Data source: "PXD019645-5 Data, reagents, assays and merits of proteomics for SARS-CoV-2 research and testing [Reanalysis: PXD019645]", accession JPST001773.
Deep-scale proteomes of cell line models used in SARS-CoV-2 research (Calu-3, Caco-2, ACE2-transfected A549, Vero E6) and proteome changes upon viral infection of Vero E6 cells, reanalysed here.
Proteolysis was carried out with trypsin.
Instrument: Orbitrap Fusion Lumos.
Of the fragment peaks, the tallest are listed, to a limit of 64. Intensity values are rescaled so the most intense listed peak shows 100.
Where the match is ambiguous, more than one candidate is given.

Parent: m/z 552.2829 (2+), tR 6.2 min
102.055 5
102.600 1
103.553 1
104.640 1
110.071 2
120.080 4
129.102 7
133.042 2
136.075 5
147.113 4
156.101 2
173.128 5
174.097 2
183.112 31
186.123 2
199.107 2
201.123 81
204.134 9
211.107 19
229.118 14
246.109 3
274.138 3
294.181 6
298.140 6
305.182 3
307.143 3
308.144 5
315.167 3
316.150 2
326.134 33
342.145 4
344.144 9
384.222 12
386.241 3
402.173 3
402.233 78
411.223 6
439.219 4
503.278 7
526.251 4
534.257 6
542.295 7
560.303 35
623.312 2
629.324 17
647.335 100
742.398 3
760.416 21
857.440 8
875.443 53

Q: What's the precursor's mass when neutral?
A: Take the m/z, subtract 1.00728, multiply what remains by 2, and you get 1102.551 Da.

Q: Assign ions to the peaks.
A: 147.113 is y1 +K, 204.134 is y2 +G, 305.182 is y3 +T, 402.233 is y4 +P, 503.278 is y5 +T, 560.303 is y6 +G, 647.335 is y7 +S, 760.416 is y8 +L, 875.443 is y9 +D, 229.118 is b2 +EV, 344.144 is b3 +D, 129.102 is y1-H2O, 186.123 is y2-H2O, 384.222 is y4-H2O, 542.295 is y6-H2O, 629.324 is y7-H2O, 315.167 is y7-H2O++, 857.440 is y9-H2O, 211.107 is b2-H2O, 326.134 is b3-H2O, 439.219 is b4-H2O, 526.251 is b5-H2O, 102.055 is a1, 201.123 is a2, 316.150 is a3, 199.107 is internal TP, 246.109 is internal SGT

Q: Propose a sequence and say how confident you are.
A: EVDLSGTPTGK
Confidence in the match: near certain
Not ruled out: -

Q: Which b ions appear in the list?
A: b2 and b3.

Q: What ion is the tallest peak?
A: It is y7 at m/z 647.335: the last 7 residues (SGTPTGK), charge 1+.

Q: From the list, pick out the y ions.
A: y1, y2, y3, y4, y5, y6, y7, y8 and y9.